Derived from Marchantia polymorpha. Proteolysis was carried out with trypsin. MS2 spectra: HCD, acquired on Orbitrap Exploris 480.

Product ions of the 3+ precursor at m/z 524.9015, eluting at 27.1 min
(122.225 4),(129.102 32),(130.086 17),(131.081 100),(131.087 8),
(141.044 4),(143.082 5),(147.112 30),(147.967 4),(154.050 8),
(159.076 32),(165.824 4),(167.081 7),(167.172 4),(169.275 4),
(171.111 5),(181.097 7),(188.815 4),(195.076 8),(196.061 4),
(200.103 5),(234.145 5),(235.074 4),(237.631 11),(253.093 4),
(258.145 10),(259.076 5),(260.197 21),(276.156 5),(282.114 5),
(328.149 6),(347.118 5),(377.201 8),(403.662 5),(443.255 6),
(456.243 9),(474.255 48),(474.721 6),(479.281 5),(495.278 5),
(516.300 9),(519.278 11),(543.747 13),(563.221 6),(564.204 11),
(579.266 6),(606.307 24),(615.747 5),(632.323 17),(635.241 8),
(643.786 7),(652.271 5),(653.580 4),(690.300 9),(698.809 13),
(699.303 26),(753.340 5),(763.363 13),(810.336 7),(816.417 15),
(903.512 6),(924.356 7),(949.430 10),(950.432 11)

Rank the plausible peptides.
SAQEAHDAMSAPTEK - 0.99

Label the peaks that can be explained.
- 147.112: y1
- 276.156: y2
- 377.201: y3
- 474.255: y4
- 237.631: y4++
- 632.323: y6
- 763.363: y7
- 949.430: y9
- 543.747: y10++
- 579.266: y11++
- 643.786: y12++
- 159.076: b2
- 810.336: b8
- 129.102: y1-H2O
- 130.086: y1-NH3
- 258.145: y2-H2O
- 456.243: y4-H2O
- 698.809: y13-H2O++
- 699.303: y13-NH3++
- 924.356: b9-NH3
- 131.081: a2
- 200.103: internal AQ
- 253.093: internal HD
- 328.149: internal PTE
- 950.432: y9 M+1

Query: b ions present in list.
b2 and b8.

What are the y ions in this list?
y1, y2, y3, y4, y6, y7, y9, y10, y11 and y12.

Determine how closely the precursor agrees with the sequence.
The calculated m/z equals 524.9035; accordingly, the error equals -3.8 ppm.

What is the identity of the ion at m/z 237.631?
You are looking at y4++ at m/z 237.631, which corresponds to the last 4 residues (PTEK), charge 2+.